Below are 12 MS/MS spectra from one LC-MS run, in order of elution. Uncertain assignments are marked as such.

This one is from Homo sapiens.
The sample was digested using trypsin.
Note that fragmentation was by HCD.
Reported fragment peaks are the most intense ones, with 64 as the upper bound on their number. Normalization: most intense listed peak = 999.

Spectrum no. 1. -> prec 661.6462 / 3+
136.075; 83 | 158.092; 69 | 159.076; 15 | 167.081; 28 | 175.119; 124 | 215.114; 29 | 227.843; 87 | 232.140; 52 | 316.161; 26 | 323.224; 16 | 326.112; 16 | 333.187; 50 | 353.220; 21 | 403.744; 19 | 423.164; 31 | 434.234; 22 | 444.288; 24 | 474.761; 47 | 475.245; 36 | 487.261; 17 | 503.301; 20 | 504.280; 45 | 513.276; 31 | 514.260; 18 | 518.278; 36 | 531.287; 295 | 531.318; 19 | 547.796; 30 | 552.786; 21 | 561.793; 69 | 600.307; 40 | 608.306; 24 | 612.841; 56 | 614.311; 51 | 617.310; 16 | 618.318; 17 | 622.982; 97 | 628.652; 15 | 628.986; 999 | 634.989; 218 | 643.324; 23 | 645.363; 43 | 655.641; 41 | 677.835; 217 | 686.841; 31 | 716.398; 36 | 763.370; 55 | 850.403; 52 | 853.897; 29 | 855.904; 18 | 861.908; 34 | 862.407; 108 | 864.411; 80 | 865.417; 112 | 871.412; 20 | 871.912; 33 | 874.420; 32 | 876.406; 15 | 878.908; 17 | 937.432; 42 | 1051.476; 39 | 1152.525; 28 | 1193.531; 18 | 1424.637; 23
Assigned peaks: {"y1 +R": 175.119, "y2 +G": 232.140, "y3 +T": 333.187, "y4 +T": 434.234, "y5 +P": 531.287, "b6 2+": 474.761, "b7 2+ +S": 518.278, "b8 2+ +S": 561.793, "b9 2+ +Y": 643.324, "y1-NH3": 158.092, "y2-NH3": 215.114, "y3-NH3": 316.161, "y5-H2O": 513.276, "y5-NH3": 514.260, "y6-H3PO4": 600.307, "y7-H3PO4": 763.370, "y8-H3PO4": 850.403, "y9-H3PO4": 937.432, "y10-H3PO4": 1051.476, "y11-H3PO4": 1152.525, "y14-H3PO4": 1424.637, "b2-NH3": 531.318, "b3-NH3": 645.363, "b4-NH3": 716.398, "b8-H2O 2+": 552.786, "b10-H3PO4 2+": 677.835, "prec-H3PO4 3+": 628.986, "prec-H2O 3+": 655.641, "int(TG)": 159.076, "immonium Y": 136.075}
Peptide candidates:
1. (tmtpro)-RSNATNSSYS(ph)PTTGR	98%
Modified residues: a TMTpro tag on the N-terminus and phosphorylation on S10
Formula: C71[13C]7H129N24[15N]2O32P
Backbone bonds with an ion: 9 of 14

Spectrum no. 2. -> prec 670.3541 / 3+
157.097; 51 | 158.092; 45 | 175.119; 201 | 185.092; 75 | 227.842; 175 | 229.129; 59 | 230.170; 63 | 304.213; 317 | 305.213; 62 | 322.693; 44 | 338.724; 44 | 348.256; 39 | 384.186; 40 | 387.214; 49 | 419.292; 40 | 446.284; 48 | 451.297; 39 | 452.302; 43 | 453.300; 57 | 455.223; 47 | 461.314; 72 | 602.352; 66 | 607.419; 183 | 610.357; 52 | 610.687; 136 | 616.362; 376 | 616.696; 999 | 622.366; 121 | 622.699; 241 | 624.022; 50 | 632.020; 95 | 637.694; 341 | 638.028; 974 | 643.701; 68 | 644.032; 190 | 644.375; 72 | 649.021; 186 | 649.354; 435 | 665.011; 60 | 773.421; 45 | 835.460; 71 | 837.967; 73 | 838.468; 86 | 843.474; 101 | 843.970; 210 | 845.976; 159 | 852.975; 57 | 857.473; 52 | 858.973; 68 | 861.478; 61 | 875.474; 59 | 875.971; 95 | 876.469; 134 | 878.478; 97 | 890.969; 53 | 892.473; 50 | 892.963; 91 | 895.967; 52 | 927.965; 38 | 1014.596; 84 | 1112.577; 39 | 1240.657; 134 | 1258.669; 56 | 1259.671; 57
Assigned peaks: {"y1 +R": 175.119, "y2 +K(tmtpro)": 607.419, "y2 2+": 304.213, "b1 +(tmtpro)-R": 461.314, "y1-NH3": 158.092, "b3-H3PO4": 644.375, "b3-H3PO4 2+": 322.693, "b4-H3PO4": 773.421, "b4-H3PO4 2+": 387.214, "prec-H3PO4 3+": 637.694, "prec-CH4SO 3+": 649.021, "intact tag": 305.213}
Peptide candidates:
1. (tmtpro)-RNS(ph)EVAVM(ox)DK(tmtpro)R	99%
Modified residues: a TMTpro tag on the N-terminus, phosphorylation on S3, oxidation on M8 and a TMTpro tag on K10
Formula: C68[13C]14H144N21[15N]4O28PS
Backbone bonds with an ion: 3 of 10

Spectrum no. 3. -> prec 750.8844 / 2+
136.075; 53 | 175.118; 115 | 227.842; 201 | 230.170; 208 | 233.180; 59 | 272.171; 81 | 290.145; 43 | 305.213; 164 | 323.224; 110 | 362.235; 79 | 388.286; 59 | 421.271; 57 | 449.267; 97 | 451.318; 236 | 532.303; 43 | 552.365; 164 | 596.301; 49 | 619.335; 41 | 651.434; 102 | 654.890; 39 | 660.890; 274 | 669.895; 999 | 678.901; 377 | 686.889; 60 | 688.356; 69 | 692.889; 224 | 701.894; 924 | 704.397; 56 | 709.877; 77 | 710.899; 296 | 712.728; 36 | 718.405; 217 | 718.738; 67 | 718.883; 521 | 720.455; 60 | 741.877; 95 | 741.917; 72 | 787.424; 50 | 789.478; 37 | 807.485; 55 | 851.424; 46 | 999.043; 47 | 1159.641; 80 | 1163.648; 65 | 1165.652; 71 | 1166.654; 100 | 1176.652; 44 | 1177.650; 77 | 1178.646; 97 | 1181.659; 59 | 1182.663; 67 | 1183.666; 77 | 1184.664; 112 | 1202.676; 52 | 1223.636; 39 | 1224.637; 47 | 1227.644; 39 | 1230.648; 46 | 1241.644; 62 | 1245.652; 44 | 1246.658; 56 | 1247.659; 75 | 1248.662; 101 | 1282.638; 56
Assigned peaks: {"y1 +K(tmtpro)": 451.318, "y2 +T": 552.365, "y3 +V": 651.434, "b1 +(tmtpro)-G": 362.235, "b2 +S": 449.267, "b3 +M(ox)": 596.301, "y4-H3PO4": 720.455, "y5-H3PO4": 807.485, "b3-CH4SO": 532.303, "b4-CH4SO": 619.335, "b6-H3PO4": 851.424, "a2": 421.271, "prec-H3PO4 2+": 701.894, "prec-CH4SO 2+": 718.883, "prec-H2O 2+": 741.877, "intact tag": 305.213}
Peptide candidates:
1. (tmtpro)-GSM(ox)SS(ph)VTK(tmtpro)	80%
2. (tmtpro)-GSM(ox)S(ph)SVTK(tmtpro)	20%
The doubt is over which residue is modified.

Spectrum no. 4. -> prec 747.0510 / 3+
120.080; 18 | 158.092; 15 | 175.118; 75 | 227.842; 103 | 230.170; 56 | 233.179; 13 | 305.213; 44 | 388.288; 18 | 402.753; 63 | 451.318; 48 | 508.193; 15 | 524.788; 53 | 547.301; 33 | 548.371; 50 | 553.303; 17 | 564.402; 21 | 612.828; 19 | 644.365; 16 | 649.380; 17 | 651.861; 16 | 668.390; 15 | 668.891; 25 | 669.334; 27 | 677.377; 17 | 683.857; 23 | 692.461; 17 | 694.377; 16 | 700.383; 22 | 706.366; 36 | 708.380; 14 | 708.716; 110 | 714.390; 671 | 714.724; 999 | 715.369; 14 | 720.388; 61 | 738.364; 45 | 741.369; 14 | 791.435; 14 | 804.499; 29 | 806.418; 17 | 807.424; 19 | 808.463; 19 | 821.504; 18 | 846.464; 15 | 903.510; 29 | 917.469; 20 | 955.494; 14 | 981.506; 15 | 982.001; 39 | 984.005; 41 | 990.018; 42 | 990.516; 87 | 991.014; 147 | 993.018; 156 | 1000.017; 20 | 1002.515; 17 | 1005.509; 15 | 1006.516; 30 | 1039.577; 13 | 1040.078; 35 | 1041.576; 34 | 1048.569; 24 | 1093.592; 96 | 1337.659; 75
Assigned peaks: {"y1 +R": 175.118, "b4": 808.463, "b7 +VAD": 1093.592, "b7 2+": 547.301, "b9 +ED": 1337.659, "b9 2+": 669.334, "y1-NH3": 158.092, "y4-H3PO4": 804.499, "y4-H3PO4 2+": 402.753, "y6-H3PO4": 1048.569, "y6-H3PO4 2+": 524.788, "b4-NH3": 791.435, "prec-H3PO4 3+": 714.390, "prec-NH3 3+": 741.369, "int(EDK(tmtpro))": 677.377, "immonium F": 120.080, "intact tag": 305.213, "prec-H3PO4 3+ isotope": 714.724}
Peptide candidates:
1. (tmtpro)-ARFEVADEDK(tmtpro)QS(ph)R	90%
Modified residues: a TMTpro tag on the N-terminus, a TMTpro tag on K10 and phosphorylation on S12
Formula: C80[13C]14H154N23[15N]4O33P
Backbone bonds with an ion: 4 of 12

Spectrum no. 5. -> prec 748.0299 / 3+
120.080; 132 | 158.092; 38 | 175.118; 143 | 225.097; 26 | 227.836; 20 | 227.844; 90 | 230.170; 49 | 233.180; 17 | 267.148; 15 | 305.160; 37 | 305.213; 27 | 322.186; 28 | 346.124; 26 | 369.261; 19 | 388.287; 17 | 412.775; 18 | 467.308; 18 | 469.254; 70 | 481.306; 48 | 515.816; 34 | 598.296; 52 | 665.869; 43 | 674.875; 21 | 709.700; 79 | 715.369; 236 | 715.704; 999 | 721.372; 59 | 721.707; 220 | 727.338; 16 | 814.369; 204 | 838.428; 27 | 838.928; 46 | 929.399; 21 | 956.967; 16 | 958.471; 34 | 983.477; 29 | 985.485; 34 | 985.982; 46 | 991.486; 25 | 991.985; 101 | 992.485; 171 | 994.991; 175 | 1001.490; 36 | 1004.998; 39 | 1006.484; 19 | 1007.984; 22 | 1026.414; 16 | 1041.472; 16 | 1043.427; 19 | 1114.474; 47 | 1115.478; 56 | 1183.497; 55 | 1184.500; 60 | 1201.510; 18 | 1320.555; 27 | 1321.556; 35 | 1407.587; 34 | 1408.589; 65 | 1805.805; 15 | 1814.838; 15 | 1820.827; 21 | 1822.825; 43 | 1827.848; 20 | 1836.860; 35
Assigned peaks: {"y1 +R": 175.118, "y2 +F": 322.186, "y3 +F": 469.254, "y4 +E": 598.296, "y5 +E": 727.338, "y6 +S": 814.369, "y7 +D": 929.399, "y9 +AN": 1114.474, "b1 2+ +(tmtpro)-K(tmtpro)": 369.261, "b2 2+ +S": 412.775, "b3 2+ +H": 481.306, "y1-NH3": 158.092, "y2-NH3": 305.160, "y8-NH3": 1026.414, "y10-H3PO4": 1183.497, "y11-H3PO4": 1320.555, "y12-H3PO4": 1407.587, "b4-H3PO4 2+": 515.816, "b7-H3PO4 2+": 665.869, "b10-H3PO4 2+": 838.428, "prec-H3PO4 3+": 715.369, "int(SEE)": 346.124, "immonium F": 120.080, "intact tag": 305.213, "b10-H3PO4 2+ isotope": 838.928, "y9 isotope": 1115.478, "y10-H3PO4 isotope": 1184.500, "y11-H3PO4 isotope": 1321.556}
Peptide candidates:
1. (tmtpro)-K(tmtpro)SHS(ph)ANDSEEFFR	99%
Modified residues: a TMTpro tag on the N-terminus, a TMTpro tag on K1 and phosphorylation on S4
Formula: C82[13C]14H147N22[15N]4O33P
Backbone bonds with an ion: 11 of 12

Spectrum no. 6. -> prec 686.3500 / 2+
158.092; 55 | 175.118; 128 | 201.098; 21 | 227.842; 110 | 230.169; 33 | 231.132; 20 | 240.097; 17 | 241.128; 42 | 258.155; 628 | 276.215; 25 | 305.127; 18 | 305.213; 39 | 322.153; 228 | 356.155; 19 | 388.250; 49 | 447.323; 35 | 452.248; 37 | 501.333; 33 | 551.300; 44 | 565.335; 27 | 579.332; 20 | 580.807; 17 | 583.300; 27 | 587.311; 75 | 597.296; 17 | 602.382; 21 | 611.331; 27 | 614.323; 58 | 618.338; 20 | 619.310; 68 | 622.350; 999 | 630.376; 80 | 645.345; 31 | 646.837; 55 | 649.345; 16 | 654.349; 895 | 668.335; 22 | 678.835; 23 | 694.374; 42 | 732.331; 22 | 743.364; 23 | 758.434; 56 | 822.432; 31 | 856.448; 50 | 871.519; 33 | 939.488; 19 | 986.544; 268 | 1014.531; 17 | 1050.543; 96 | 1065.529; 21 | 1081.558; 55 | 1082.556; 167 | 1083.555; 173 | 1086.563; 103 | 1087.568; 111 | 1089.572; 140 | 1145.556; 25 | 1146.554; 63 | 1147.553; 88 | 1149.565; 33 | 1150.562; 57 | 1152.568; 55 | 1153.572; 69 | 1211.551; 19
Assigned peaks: {"y1 +R": 175.118, "y2 +M(ox)": 322.153, "b1 +(tmtpro)-M(ox)": 452.248, "b2 +L": 565.335, "b3 +E": 694.374, "b4 +Q": 822.432, "b6 +LD": 1050.543, "y1-NH3": 158.092, "y2-CH4SO": 258.155, "y2-NH3": 305.127, "y5-CH4SO": 614.323, "y6-CH4SO": 743.364, "y7-CH4SO": 856.448, "b2-CH4SO": 501.333, "b3-CH4SO": 630.376, "b4-CH4SO": 758.434, "b5-CH4SO": 871.519, "b6-CH4SO": 986.544, "prec-CH4SO 2+": 654.349, "intact tag": 305.213}
Peptide candidates:
1. (tmtpro)-M(ox)LEQLDM(ox)R	90%
Modified residues: a TMTpro tag on the N-terminus, oxidation on M1 and oxidation on M7
Formula: C50[13C]7H99N13[15N]2O19S2
Backbone bonds with an ion: 6 of 7

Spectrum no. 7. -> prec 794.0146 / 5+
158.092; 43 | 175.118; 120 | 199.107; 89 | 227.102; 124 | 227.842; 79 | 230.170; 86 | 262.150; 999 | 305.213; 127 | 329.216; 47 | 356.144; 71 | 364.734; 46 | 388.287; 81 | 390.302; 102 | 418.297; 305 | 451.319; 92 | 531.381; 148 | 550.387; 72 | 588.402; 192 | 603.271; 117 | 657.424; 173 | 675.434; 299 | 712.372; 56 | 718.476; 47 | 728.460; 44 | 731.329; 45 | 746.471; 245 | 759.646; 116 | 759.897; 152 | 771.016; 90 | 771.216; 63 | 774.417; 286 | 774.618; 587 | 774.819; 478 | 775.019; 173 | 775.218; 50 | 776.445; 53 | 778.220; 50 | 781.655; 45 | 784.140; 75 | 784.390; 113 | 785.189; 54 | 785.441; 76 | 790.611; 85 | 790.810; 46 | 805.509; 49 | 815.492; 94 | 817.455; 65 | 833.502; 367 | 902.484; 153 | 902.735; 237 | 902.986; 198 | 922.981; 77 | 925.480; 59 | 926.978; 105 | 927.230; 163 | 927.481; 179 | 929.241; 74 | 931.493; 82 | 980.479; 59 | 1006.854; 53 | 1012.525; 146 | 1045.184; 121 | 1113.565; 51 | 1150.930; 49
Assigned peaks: {"y1 +R": 175.118, "y2 +S": 262.150, "y5 +PED": 603.271, "y6 +Q": 731.329, "y16 2+": 980.479, "y23 3+": 1045.184, "b1 +(tmtpro)-I": 418.297, "b2 +L": 531.381, "b3 +G": 588.402, "b4 +S": 675.434, "b5 +A": 746.471, "b6 +S": 833.502, "y1-NH3": 158.092, "y12-H3PO4 2+": 712.372, "y16-H3PO4 2+": 931.493, "b4-H2O": 657.424, "b5-H2O": 728.460, "b6-H2O": 815.492, "a1": 390.302, "a5": 718.476, "a6": 805.509, "prec-H3PO4 5+": 774.417, "prec-NH3 5+": 790.611, "int(PT)": 199.107, "int(PE)": 227.102, "int(PEE)": 356.144, "intact tag": 305.213, "prec-H3PO4 5+ isotope": 774.618, "prec-H3PO4 5+ 2nd isotope": 774.819, "prec-H3PO4 5+ 3rd isotope": 775.019, "prec-NH3 5+ isotope": 790.810}
Peptide candidates:
1. (tmtpro)-ILGSASPEEEQEK(tmtpro)PILDRPTRIS(ph)QPEDSR	55%
2. (tmtpro)-ILGSASPEEEQEK(tmtpro)PILDRPT(ph)RISQPEDSR	35%
The doubt is over which residue is modified.

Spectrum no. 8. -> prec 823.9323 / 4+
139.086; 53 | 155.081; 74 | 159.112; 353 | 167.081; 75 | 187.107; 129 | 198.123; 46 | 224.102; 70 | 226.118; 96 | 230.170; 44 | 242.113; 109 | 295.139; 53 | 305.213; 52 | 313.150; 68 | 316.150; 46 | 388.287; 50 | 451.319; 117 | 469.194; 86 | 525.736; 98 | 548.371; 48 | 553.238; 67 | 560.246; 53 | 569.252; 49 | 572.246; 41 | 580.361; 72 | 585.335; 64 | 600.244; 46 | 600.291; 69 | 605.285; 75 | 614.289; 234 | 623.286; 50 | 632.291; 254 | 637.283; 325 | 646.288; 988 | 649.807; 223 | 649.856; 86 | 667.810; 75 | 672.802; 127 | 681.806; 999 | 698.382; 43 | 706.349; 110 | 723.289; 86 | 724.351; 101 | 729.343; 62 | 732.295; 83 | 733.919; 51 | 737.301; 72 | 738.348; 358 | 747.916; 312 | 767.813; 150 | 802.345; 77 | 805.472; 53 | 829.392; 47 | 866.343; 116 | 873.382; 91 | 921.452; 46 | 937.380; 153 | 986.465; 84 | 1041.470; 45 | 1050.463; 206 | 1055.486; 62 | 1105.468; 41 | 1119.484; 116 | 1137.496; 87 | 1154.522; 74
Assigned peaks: {"y1 +K(tmtpro)": 451.319, "y2 +E": 580.361, "y4 +PQ": 805.472, "b5 2+": 585.335, "b6 2+ +E": 649.856, "b7 2+ +P": 698.382, "b8 2+ +V": 747.916, "intact tag": 305.213}
Peptide candidates:
1. (tmtpro)-TDK(tmtpro)TDEPVPGASSATAALS(ph)PQEK(tmtpro)	65%
2. (tmtpro)-TDK(tmtpro)TDEPVPGAS(ph)SATAALSPQEK(tmtpro)	10%
3. (tmtpro)-TDK(tmtpro)TDEPVPGASS(ph)ATAALSPQEK(tmtpro)	10%
The doubt is over which residue is modified.

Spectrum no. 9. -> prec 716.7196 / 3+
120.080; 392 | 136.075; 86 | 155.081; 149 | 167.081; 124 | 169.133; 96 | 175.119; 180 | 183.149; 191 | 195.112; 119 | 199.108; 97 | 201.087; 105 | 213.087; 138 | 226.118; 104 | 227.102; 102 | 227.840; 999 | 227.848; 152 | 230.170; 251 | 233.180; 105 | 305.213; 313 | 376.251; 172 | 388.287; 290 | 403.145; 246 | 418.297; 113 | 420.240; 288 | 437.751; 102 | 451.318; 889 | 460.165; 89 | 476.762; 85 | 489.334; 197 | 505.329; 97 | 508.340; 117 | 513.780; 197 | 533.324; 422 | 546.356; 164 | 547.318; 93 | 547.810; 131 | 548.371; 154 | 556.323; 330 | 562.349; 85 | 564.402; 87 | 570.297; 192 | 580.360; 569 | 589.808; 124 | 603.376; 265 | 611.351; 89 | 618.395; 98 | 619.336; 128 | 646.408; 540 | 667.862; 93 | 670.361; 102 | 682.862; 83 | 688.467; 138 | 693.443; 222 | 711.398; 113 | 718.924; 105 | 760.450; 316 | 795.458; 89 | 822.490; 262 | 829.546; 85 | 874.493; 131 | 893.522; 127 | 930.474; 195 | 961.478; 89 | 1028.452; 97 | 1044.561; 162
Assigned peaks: {"y1 +K(tmtpro)": 451.318, "y2 +E": 580.360, "y3 +L": 693.443, "y4 +E": 822.490, "y5 +A": 893.522, "b1 +(tmtpro)-D": 420.240, "b2 +I": 533.324, "b3 +I": 646.408, "b4 +N": 760.450, "b5 +N": 874.493, "y2-H2O": 562.349, "b7-H3PO4": 1044.561, "a2": 505.329, "intact tag": 305.213}
Peptide candidates:
1. (tmtpro)-DIINNTS(ph)LAELEK(tmtpro)	60%
2. (tmtpro)-DIINNT(ph)SLAELEK(tmtpro)	40%
The doubt is over which residue is modified.

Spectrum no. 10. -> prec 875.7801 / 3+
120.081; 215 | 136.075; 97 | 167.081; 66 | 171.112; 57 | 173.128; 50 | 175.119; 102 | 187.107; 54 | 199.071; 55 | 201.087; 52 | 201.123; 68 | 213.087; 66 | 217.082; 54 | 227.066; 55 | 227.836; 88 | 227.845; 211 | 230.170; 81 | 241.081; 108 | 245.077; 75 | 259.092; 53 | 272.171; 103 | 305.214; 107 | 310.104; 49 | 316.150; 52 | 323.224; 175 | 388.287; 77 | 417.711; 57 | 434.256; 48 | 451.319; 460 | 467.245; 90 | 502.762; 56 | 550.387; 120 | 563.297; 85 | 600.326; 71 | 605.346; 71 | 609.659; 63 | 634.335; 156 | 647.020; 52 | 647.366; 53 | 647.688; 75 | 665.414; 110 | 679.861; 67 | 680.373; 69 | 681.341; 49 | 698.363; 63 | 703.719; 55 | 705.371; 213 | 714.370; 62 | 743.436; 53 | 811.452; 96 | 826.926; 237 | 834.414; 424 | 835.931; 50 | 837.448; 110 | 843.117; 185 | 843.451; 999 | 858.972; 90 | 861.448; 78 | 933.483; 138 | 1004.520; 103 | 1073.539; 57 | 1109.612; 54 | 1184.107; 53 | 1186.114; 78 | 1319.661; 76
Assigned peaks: {"y1 +R": 175.119, "y2 +P": 272.171, "b1 +(tmtpro)-E": 434.256, "b2 +E": 563.297, "b3 +A": 634.335, "b4 +A": 705.371, "b5 +E": 834.414, "b6 +V": 933.483, "b7 +A": 1004.520, "b10 +SLD": 1319.661, "y7-H3PO4": 698.363, "y8-H3PO4": 811.452, "y11-H3PO4": 1109.612, "b8-H2O": 1073.539, "prec-H3PO4 3+": 843.117, "int(SLD)": 316.150, "intact tag": 305.214}
Peptide candidates:
1. (tmtpro)-EEAAEVASLDVANIISGS(ph)GRPR	60%
2. (tmtpro)-EEAAEVASLDVANIIS(ph)GSGRPR	40%
The doubt is over which residue is modified.

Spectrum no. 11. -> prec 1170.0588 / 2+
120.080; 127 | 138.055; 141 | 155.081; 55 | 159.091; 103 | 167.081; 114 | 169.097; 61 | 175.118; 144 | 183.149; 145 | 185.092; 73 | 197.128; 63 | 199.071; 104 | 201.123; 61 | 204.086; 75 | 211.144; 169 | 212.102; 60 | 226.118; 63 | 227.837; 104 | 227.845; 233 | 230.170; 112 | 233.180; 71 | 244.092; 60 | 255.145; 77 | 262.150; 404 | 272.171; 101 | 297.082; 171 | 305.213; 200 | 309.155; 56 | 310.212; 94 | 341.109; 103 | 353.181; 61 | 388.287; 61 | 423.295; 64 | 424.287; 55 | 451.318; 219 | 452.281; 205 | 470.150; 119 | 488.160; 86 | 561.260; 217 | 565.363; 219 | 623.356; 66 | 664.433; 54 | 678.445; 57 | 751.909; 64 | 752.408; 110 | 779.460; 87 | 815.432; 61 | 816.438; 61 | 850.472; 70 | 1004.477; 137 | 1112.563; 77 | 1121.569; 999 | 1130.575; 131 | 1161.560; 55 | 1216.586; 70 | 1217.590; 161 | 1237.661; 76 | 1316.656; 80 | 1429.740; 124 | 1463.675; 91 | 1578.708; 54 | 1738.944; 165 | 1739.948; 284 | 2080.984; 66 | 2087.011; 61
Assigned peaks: {"y1 +R": 175.118, "y2 +S": 262.150, "y5 +PSD": 561.260, "b1 +(tmtpro)-F": 452.281, "b2 +I": 565.363, "b3 +V": 664.433, "b4 +D": 779.460, "b8": 1237.661, "y10-H3PO4": 1004.477, "a1": 424.287, "immonium F": 120.080, "intact tag": 305.213}
Peptide candidates:
1. (tmtpro)-FIVDETLDFGGLS(ph)PSDSR	90%
Modified residues: a TMTpro tag on the N-terminus and phosphorylation on S13
Formula: C94[13C]7H157N22[15N]2O37P
Backbone bonds with an ion: 8 of 17

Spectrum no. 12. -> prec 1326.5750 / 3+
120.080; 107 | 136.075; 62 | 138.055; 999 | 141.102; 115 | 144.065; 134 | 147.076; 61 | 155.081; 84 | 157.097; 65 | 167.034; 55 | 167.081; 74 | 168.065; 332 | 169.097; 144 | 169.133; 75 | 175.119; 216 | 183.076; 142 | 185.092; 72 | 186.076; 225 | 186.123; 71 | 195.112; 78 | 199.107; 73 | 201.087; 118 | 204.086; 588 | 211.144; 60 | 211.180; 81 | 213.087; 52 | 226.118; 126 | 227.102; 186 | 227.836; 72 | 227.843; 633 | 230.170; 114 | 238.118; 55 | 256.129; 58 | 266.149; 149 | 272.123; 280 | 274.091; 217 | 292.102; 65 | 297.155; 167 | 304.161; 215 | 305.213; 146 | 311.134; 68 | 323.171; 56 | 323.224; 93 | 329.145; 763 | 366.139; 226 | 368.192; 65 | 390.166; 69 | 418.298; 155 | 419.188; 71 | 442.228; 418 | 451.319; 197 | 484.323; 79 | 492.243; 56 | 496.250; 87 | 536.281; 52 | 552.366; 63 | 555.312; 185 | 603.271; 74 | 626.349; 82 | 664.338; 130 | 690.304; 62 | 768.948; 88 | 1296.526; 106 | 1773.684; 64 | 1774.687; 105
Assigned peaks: {"y1 +R": 175.119, "y2 +E": 304.161, "y3 +D": 419.188, "b2 +(ac)-SA": 201.087, "b3 +A": 272.123, "b4 +G": 329.145, "b5 +L": 442.228, "b6 +L": 555.312, "b7 +A": 626.349, "y15-H3PO4": 1773.684, "b2-H2O": 183.076, "b4-H2O": 311.134, "int(GAP)": 226.118, "int(PAP)": 266.149, "int(PAQ)": 297.155, "int(GAPP)": 323.171, "int(APAQ)": 368.192, "int(PEY)": 390.166, "int(PPAPE)": 492.243, "int(PAQAGA)": 496.250, "int(PAPAQA)": 536.281, "immonium Y": 136.075, "y15-H3PO4 isotope": 1774.687}
Peptide candidates:
1. (ac)-SAAGLLAPAPAQAGAPPAPEYYPEEDEELES(ph)AEDDER	60%
2. (ac)-SAAGLLAPAPAQAGAPPAPEY(ph)YPEEDEELESAEDDER	15%
3. (ac)-SAAGLLAPAPAQAGAPPAPEYY(ph)PEEDEELESAEDDER	10%
The doubt is over which residue is modified.